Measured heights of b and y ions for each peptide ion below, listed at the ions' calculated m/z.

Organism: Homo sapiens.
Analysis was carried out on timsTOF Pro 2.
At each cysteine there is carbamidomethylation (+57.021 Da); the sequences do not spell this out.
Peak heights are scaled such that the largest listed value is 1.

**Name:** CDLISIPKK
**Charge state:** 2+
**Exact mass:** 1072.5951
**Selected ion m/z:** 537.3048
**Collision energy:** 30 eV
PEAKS
275.208;0.219 y2 / 276.065;0.390 b2 /
372.261;1.000 y3 / 389.149;0.161 b3 /
485.345;0.116 y4 / 502.233;0.167 b4 /
572.377;0.614 y5 / 589.265;0.091 b5 /
685.461;0.174 y6 / 702.349;0.219 b6 /
798.545;0.234 y7 / 913.572;0.250 y8
$$$$

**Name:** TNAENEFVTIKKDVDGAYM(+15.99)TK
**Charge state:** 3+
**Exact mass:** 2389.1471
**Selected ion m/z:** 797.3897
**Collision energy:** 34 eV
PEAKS
216.098;0.146 b2 / 287.135;1.000 b3 /
416.178;0.652 b4 / 530.221;0.374 b5 /
558.259;0.253 y4 / 572.271;0.551 y10^2 /
636.319;0.323 y11^2 / 659.263;0.399 b6 /
686.318;0.506 y6 / 692.861;0.943 y12^2 /
743.385;0.519 y13^2 / 745.878;0.203 b13^2 /
792.919;0.576 y14^2 / 801.345;0.253 y7 /
806.332;0.323 b7 / 852.926;0.342 b15^2 /
866.453;0.658 y15^2 / 900.413;0.411 y8 /
905.400;0.418 b8 / 930.974;0.335 y16^2 /
987.996;0.405 y17^2 / 1015.440;0.196 y9 /
1052.517;0.443 y18^2 / 1088.036;0.583 y19^2 /
1143.535;0.146 y10 / 1145.057;0.272 y20^2 /
1271.630;0.146 y11
$$$$

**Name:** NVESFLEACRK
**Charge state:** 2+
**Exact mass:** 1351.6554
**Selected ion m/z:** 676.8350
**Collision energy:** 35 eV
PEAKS
343.161;0.387 b3 / 430.193;0.306 b4 /
463.245;0.366 y3 / 534.282;0.311 y4 /
577.262;0.247 b5 / 663.324;1.000 y5 /
776.408;0.366 y6 / 890.425;0.289 b8 /
923.477;0.306 y7 / 1010.509;0.183 y8 /
1139.551;0.226 y9
$$$$

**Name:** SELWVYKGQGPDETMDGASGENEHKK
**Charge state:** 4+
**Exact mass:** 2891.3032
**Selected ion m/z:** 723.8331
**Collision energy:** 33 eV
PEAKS
217.082;0.385 b2 / 328.180;1.000 y5^2 /
330.166;0.581 b3 / 412.267;0.514 y3 /
421.212;0.534 y7^2 / 464.728;0.061 y8^2 /
516.245;0.771 b4 / 528.757;0.615 y10^2 /
586.271;0.155 y11^2 / 615.314;0.142 b5 /
623.317;0.905 b11^2 / 651.791;0.541 y12^2 /
655.352;0.318 y5 / 702.315;0.845 y13^2 /
766.836;0.642 y14^2 / 778.377;0.223 b6 /
784.395;0.223 y6 / 824.349;0.493 y15^2 /
841.416;0.500 y7 / 872.876;0.412 y16^2 /
901.386;0.277 y17^2 / 928.448;0.615 y8 /
963.493;0.243 b8 / 965.416;0.534 y18^2 /
993.927;0.446 y19^2 / 999.485;0.459 y9 /
1056.507;0.635 y10 / 1057.974;0.466 y20^2 /
1139.506;0.655 y21^2 / 1171.534;0.223 y11 /
1302.574;0.236 y12 / 1338.622;0.344 y24^2
$$$$

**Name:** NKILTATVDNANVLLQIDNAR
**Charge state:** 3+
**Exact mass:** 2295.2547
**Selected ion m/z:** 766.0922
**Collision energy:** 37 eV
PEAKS
243.145;0.331 b2 / 356.229;0.403 b3 /
360.199;0.214 y3 / 469.313;0.364 b4 /
471.772;0.500 y8^2 / 475.226;0.539 y4 /
570.361;0.390 b5 / 571.314;0.520 b11^2 /
588.310;0.084 y5 / 628.336;0.520 b12^2 /
641.398;0.682 b6 / 677.870;0.708 b13^2 /
716.369;0.403 y6 / 742.446;0.325 b7 /
828.439;0.312 y15^2 / 829.453;0.682 y7 /
841.514;0.344 b8 / 854.983;0.058 b16^2 /
942.537;1.000 y8 / 956.541;0.318 b9 /
1027.566;0.364 y19^2 / 1041.605;0.422 y9 /
1070.584;0.299 b10 / 1141.621;0.520 b11 /
1155.648;0.578 y10 / 1255.664;0.253 b12 /
1354.733;0.273 b13 / 1467.817;0.149 b14
$$$$

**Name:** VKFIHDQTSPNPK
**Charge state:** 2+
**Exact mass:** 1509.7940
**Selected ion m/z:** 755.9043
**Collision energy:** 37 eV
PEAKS
375.239;0.664 b3 / 488.323;1.000 b4 /
542.293;0.208 y5 / 625.382;0.475 b5 /
643.341;0.446 y6 / 740.409;0.376 b6 /
771.400;0.327 y7 / 868.468;0.406 b7 /
886.427;0.505 y8 / 1023.485;0.555 y9 /
1056.547;0.456 b9 / 1136.569;0.743 y10 /
1267.643;0.465 b11 / 1283.638;0.465 y11
$$$$

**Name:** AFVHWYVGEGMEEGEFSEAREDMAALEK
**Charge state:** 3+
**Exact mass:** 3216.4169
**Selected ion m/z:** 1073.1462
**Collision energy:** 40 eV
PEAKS
455.240;0.679 b4 / 460.277;0.725 y4 /
567.285;0.927 y10^2 / 641.319;0.642 b5 /
662.354;0.413 y6 / 675.322;0.083 y12^2 /
804.383;0.092 b6 / 841.888;0.624 y15^2 /
903.451;0.248 b7 / 970.931;0.615 y17^2 /
1064.962;0.560 y19^2 / 1078.457;0.174 b19^2 /
1129.483;1.000 y20^2 / 1289.060;0.413 y23^2 /
1344.062;0.404 b23^2 / 1382.099;0.174 y24^2 /
1415.100;0.239 b25^2
$$$$

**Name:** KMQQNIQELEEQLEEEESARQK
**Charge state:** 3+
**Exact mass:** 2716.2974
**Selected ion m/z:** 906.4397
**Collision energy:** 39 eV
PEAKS
260.143;0.452 b2 / 295.174;0.206 y5^2 /
372.197;0.335 b6^2 / 388.201;0.316 b3 /
424.217;0.465 y7^2 / 431.272;0.239 y3 /
436.226;0.652 b7^2 / 488.738;0.922 y8^2 /
500.748;0.749 b8^2 / 502.310;0.536 y4 /
516.260;0.342 b4 / 553.260;0.922 y9^2 /
557.290;0.406 b9^2 / 589.342;0.755 y5 /
609.802;0.439 y10^2 / 621.811;0.342 b10^2 /
630.303;0.465 b5 / 673.831;0.581 y11^2 /
686.332;0.807 b11^2 / 718.384;1.000 y6 /
738.352;0.594 y12^2 / 743.387;0.703 b6 /
750.362;0.458 b12^2 / 802.874;0.406 y13^2 /
847.427;0.709 y7 / 859.416;0.684 y14^2 /
871.425;0.781 b14^2 / 871.445;0.594 b7 /
923.937;0.277 y15^2 / 935.946;0.290 b15^2 /
976.469;0.426 y8 / 987.966;0.277 y16^2 /
1000.467;0.264 b16^2 / 1000.488;0.335 b8 /
1044.508;0.555 y17^2 / 1101.530;0.439 y18^2 /
1105.512;0.503 y9 / 1113.572;0.465 b9 /
1165.559;0.368 y19^2 / 1218.596;0.071 y10 /
1222.074;0.335 b20^2 / 1229.588;0.458 y20^2 /
1242.615;0.542 b10 / 1371.657;0.135 b11 /
1499.716;0.419 b12 / 1604.740;0.161 y13
$$$$

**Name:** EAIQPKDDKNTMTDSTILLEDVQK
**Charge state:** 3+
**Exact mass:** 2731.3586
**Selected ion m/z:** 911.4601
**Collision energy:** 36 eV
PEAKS
275.171;0.402 y2 / 314.171;0.386 b3 /
442.230;0.265 b4 / 489.267;0.394 y4 /
513.267;0.599 b9^2 / 618.309;0.417 y5 /
681.362;0.402 y12^2 / 686.332;0.992 b12^2 /
731.393;0.348 y6 / 736.856;0.833 b13^2 /
782.404;0.356 b7 / 794.370;0.667 b14^2 /
797.406;0.174 y14^2 / 837.886;0.409 b15^2 /
844.477;1.000 y7 / 888.409;0.402 b16^2 /
944.951;0.932 b17^2 / 957.562;0.295 y8 /
975.988;0.424 y17^2 / 1001.494;0.788 b18^2 /
1033.502;0.409 y18^2 / 1058.036;0.538 b19^2 /
1058.609;0.477 y9 / 1122.557;0.538 b20^2 /
1145.641;0.227 y10 / 1146.075;0.455 y20^2 /
1180.070;0.424 b21^2 / 1210.105;0.561 y21^2 /
1260.668;0.364 y11 / 1293.634;0.348 b23^2 /
1361.716;0.424 y12 / 1593.804;0.159 y14
$$$$

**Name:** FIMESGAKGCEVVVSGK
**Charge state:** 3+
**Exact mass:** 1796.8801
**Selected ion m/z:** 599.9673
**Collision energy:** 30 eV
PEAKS
261.160;0.235 b2 / 291.166;0.172 y3 /
390.235;0.186 y4 / 439.226;0.244 y8^2 /
489.303;0.326 y5 / 521.243;0.276 b4 /
531.784;0.461 y10^2 / 588.372;0.317 y6 /
595.814;0.290 y12^2 / 639.330;0.389 y13^2 /
703.851;0.583 y14^2 / 717.414;0.244 y7 /
769.371;1.000 y15^2 / 825.913;0.127 y16^2 /
934.466;0.593 y9
$$$$

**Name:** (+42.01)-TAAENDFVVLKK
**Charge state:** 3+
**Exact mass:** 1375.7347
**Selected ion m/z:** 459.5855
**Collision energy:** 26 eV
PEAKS
388.292;1.000 y3 / 487.360;0.377 y4 /
586.429;0.314 y5 / 733.497;0.327 y6 /
848.524;0.151 y7 / 1091.609;0.377 y9
$$$$